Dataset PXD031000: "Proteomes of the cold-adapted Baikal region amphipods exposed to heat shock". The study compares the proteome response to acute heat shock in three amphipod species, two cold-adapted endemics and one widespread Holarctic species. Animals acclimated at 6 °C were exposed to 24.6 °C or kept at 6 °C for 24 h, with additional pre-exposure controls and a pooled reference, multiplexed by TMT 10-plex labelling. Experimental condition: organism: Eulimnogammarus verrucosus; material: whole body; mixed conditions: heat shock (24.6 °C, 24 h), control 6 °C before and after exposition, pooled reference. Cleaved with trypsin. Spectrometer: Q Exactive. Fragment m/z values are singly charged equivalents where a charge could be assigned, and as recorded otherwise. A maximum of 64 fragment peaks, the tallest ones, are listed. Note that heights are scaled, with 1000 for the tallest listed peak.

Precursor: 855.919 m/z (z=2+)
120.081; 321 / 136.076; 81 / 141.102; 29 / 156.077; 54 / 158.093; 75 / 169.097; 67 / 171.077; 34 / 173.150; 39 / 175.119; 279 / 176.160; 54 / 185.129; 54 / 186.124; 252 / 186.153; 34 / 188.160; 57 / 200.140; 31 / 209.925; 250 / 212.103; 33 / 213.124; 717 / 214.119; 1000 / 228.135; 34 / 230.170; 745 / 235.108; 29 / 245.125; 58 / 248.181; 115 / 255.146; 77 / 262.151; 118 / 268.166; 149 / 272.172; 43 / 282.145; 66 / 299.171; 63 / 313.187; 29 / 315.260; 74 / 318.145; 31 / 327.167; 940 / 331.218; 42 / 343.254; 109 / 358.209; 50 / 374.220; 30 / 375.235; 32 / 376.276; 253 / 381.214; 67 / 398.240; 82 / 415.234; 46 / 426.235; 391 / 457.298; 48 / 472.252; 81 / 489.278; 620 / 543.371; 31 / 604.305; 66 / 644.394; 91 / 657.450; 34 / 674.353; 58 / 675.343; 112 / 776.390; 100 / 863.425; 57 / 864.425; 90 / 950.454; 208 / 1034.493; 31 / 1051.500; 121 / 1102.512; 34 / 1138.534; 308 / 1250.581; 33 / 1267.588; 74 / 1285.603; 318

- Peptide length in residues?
  A total of 16 residues.

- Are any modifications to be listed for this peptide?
  Yes. Mods: acetylation on the N-terminus.

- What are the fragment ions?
  120.081 → imm F
158.093 → y1-NH3
175.119 → y1
185.129 → a2
186.124 → VN-CO internal
200.140 → NL-CO internal
213.124 → b2
214.119 → VN internal
228.135 → NL internal
235.108 → FS internal
245.125 → y2-NH3
262.151 → y2
299.171 → a3
313.187 → VNV internal
327.167 → b3
358.209 → y3-NH3
375.235 → y3
398.240 → a4
426.235 → b4
472.252 → y4-NH3
489.278 → y4
604.305 → y5
675.343 → y6
776.390 → y7
863.425 → y8
950.454 → y9
1051.500 → y10
1138.534 → y11
1267.588 → y12-H2O
1285.603 → y12

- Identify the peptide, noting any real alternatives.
  (+42.01)-AVNVFSTSSTADNLSR (0.99)